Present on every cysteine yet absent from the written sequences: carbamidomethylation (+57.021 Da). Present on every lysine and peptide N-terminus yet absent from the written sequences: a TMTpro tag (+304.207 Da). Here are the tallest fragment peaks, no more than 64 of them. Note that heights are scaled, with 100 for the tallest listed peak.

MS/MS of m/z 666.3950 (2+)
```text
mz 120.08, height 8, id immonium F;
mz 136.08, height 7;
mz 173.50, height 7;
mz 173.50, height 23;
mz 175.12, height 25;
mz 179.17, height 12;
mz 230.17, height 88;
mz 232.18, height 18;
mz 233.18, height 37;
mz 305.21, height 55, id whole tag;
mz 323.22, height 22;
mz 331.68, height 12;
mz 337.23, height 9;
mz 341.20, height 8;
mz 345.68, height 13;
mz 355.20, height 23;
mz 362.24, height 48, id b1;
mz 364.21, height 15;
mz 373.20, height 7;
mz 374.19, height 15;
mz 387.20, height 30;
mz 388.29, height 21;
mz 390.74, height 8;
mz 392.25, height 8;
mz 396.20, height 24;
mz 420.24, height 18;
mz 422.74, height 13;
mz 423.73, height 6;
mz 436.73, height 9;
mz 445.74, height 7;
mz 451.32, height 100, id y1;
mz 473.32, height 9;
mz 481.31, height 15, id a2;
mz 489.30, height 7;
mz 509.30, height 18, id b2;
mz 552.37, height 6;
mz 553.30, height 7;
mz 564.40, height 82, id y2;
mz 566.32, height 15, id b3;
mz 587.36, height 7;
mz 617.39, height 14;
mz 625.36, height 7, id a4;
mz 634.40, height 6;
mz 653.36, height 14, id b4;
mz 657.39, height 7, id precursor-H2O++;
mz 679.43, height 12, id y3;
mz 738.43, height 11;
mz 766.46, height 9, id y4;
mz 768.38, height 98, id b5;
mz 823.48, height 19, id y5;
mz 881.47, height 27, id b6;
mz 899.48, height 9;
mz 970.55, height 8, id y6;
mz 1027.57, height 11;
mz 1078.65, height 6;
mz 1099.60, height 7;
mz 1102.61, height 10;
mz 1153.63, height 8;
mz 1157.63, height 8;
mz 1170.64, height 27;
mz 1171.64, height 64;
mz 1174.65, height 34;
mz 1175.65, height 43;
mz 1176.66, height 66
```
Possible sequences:
1. GFGSDLK - almost certain, 99%
Modified residues: only the fixed ones; Protein match: Tyrosine-protein kinase Fer (Fer, P09760); Position in protein: 2-8; Measured neutral mass: 1330.775 Da; Stretches of unproven order: none

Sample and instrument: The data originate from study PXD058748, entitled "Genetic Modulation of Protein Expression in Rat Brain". Species of origin: Rattus norvegicus. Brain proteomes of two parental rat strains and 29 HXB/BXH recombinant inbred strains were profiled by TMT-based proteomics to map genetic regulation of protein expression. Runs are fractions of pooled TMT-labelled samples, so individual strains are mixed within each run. Sample details: material: whole brain. Peptides were produced with trypsin as the protease. Instrument used: Orbitrap Fusion. Fragmentation used: HCD.